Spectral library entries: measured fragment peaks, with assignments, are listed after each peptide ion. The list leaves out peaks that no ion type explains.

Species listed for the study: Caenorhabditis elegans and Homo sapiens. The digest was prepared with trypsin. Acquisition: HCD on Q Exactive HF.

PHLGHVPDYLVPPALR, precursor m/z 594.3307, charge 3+
136.075 26 imm Y
175.118 21 y(1)
185.091 7 int PD-CO
185.164 57 int LV-CO
197.128 5 int VP
213.086 19 int PD
213.160 19 int LV
235.119 17 b(2)
288.202 12 y(2)
308.169 5 int HLG
376.149 12 int PDY
427.214 4 b(8)^2
456.292 20 y(4)
489.232 6 int PDYL
514.287 5 a(5)
536.317 9 y(5)-NH3
542.284 16 b(5)
553.344 100 y(5)
613.355 7 a(6)
641.354 25 b(6)
652.412 24 y(6)
765.501 7 y(7)
853.429 8 b(8)
928.557 5 y(8)
1016.498 16 b(9)
1129.575 8 b(10)
How sure: 99%

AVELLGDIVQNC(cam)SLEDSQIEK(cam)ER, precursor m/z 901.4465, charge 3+
201.122 9 int SL
215.139 18 int EL-CO
228.134 7 int VQ
229.118 13 int VE
243.132 22 int EL
284.195 7 int LLG
286.139 50 int LGD
300.155 100 b(3)
304.161 10 y(2)
342.204 6 int VEL
399.221 9 int LLGD
413.237 39 b(4)
489.278 27 y(3)
526.324 8 b(5)
618.319 31 y(4)
731.397 19 y(5)
888.393 23 y(14)-NH3^2
896.905 12 y(14)^2
946.480 49 y(7)
1002.997 6 y(16)^2
1061.526 36 y(8)
1089.008 19 y(18)^2
1145.552 9 y(19)^2
1146.050 16 y(19)^2 13C
1190.571 33 y(9)
1303.634 15 y(10)
1390.654 23 y(11)
1550.690 21 y(12)
1664.739 27 y(13)
1775.816 9 y(14)-NH3
1792.798 14 y(14)
1891.885 6 y(15)
How sure: 90%